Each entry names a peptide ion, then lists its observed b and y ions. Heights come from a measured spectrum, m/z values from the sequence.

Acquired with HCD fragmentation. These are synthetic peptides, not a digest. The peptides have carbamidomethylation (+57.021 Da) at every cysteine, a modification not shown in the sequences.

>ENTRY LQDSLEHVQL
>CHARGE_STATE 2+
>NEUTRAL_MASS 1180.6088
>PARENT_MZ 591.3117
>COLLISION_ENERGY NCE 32
MZ	Relative intensity	assignment
132.10	14	y1
242.15	76	b2
260.16	10	y2
357.18	12	b3
412.20	5	b7 2+
496.29	24	y4
525.76	23	b9 2+
625.33	14	y5
823.39	11	b7
825.45	24	y7
922.46	21	b8
940.47	100	y8
1050.52	6	b9
1068.53	7	y9

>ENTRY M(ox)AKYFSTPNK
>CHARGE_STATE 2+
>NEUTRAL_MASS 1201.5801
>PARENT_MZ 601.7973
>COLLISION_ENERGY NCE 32
MZ	Relative intensity	assignment
147.11	29	y1
219.08	26	b2
261.16	24	y2
347.17	12	b3
358.21	100	y3
428.71	3	y7 2+
459.26	14	y4
492.76	24	y8 2+
510.24	17	b4
528.28	9	y9 2+
546.29	24	y5
657.31	17	b5
693.36	40	y6
744.34	7	b6
845.39	26	b7
856.42	67	y7
984.51	24	y8
1055.55	7	y9
1056.48	7	b9

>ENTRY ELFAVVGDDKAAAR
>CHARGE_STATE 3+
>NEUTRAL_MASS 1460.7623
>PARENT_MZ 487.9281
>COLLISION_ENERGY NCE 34
MZ	Relative intensity	assignment
175.12	12	y1
243.13	19	b2
246.16	4	y2
258.67	6	y5 2+
316.18	21	y6 2+
317.19	12	y3
373.69	9	y7 2+
388.23	28	y4
390.20	3	b3
402.20	66	y8 2+
451.74	100	y9 2+
501.27	38	y10 2+
516.33	15	y5
536.79	29	y11 2+
610.33	10	y12 2+
631.35	11	y6
746.38	6	y7
803.40	47	y8
902.47	24	y9
1001.54	4	y10
1072.57	1	y11

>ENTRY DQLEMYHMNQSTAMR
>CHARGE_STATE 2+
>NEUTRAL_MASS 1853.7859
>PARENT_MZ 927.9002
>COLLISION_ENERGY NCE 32
MZ	Relative intensity	assignment
175.12	15	y1
244.09	78	b2
306.16	5	y2
357.18	30	b3
377.20	8	y3
478.24	5	y4
486.22	34	b4
538.24	31	y9 2+
565.28	13	y5
617.26	9	b5
619.77	12	y10 2+
685.29	18	y11 2+
693.33	11	y6
749.82	13	y12 2+
780.32	5	b6
806.36	19	y13 2+
807.38	43	y7
870.39	7	y14 2+
917.38	12	b7
938.42	76	y8
1048.42	6	b8
1075.48	100	y9
1162.47	2	b9
1238.54	61	y10
1290.52	3	b10
1369.58	40	y11
1498.62	32	y12
1549.64	2	b13
1611.71	12	y13

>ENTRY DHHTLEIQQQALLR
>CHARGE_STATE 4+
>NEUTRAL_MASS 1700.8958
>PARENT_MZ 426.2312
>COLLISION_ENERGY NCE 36
MZ	Relative intensity	assignment
175.12	61	y1
201.15	2	y3 2+
246.10	3	b4 2+
253.09	11	b2
288.20	58	y2
302.65	5	b5 2+
367.17	53	b6 2+
390.15	23	b3
401.29	71	y3
423.71	26	b7 2+
472.32	94	y4
487.74	10	b8 2+
491.20	24	b4
551.77	2	b9 2+
600.38	21	y5
604.28	17	b5
728.44	3	y6
733.33	100	b6
846.41	17	b7
974.47	3	b8